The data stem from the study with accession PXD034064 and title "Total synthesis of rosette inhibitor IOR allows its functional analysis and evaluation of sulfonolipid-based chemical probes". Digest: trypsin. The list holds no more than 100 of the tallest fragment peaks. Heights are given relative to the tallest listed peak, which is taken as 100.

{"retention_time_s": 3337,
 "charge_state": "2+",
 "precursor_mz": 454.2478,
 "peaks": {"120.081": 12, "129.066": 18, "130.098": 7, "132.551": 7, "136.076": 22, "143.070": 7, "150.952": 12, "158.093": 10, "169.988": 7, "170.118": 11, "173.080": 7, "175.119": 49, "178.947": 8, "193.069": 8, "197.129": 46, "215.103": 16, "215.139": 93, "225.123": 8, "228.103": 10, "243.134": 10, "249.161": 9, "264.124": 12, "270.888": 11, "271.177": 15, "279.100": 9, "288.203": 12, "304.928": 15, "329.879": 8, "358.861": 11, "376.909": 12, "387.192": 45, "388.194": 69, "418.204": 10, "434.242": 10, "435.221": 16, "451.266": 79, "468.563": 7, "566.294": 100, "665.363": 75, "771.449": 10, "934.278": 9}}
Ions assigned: [(175.12, "y1"), (288.20, "y2"), (451.27, "y3"), (566.29, "y4"), (665.36, "y5"), (243.13, "b2"), (158.09, "y1-NH3"), (271.18, "y2-NH3"), (434.24, "y3-NH3"), (225.12, "b2-H2O"), (215.14, "a2"), (215.10, "internal VD"), (279.10, "internal DY"), (136.08, "Imm-Y")]
Top candidate: EIVDYLR - 98%
Modifications: none; Elemental formula: C41H66N10O13; Monoisotopic mass: 906.4811 Da; Error: -0.0 ppm; Bond coverage: 5 of 6; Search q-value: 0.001; Precursor neutral mass: 906.481 Da; Order not shown by the fragments: E1-I2